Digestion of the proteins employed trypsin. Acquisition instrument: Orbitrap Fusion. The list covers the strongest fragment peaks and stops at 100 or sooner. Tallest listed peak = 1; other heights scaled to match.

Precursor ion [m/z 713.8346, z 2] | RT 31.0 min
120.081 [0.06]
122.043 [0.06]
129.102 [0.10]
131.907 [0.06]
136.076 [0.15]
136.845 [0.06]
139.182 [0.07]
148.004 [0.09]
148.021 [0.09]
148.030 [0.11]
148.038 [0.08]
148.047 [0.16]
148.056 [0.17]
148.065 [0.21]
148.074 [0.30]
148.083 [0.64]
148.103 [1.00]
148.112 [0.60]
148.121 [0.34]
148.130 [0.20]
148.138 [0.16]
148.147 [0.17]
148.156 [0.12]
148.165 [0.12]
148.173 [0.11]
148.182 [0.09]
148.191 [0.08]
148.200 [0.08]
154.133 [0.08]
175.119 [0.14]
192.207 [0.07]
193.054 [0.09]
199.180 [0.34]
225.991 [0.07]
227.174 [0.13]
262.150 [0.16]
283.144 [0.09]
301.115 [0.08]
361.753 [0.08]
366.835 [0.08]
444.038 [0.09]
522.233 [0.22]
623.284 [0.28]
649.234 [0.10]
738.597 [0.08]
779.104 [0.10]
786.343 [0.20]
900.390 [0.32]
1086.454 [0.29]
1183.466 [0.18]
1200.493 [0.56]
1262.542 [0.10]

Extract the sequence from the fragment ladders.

The uncharged mass of the precursor at m/z 713.8346 (2+) is 1425.655 Da.

Take water plus a proton (19.018) as the start and read the y series from the C-terminus:
y1 175.119: +156.101 = R
y2 262.150: +87.031 = S
y4 522.233: +260.083 = maybe E + M; order not shown
y5 623.284: +101.051 = T
y6 786.343: +163.059 = Y
y7 900.390: +114.047 = N
y? 1086.454: +186.064 = maybe W, or A + D, or E + G; order not shown
y? 1200.493: +114.039 = N
Step from the final y ion to the whole peptide (MH+): 226.17 = maybe L/I + L/I

Together the steps give [226.17 Da]N[186.064 Da]NYT[260.083 Da]SR, with each open stretch written as its mass.

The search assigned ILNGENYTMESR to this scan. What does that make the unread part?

226.17 = IL (calculated 226.168)
186.064 = GE (calculated 186.064)
260.083 = ME (calculated 260.083)
Calculated mass 1425.656 Da; observed 1425.655 Da.

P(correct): 0.99
Labelled peaks:
* 175.119 = y(1)
* 262.150 = y(2)
* 522.233 = y(4)
* 623.284 = y(5)
* 786.343 = y(6)
* 900.390 = y(7)
* 1086.454 = y(9)
* 1200.493 = y(10)
* 227.174 = b(2)
* 1183.466 = y(10)-NH3
* 199.180 = a(2)
* 301.115 = internal-NGE
* 136.076 = imm Y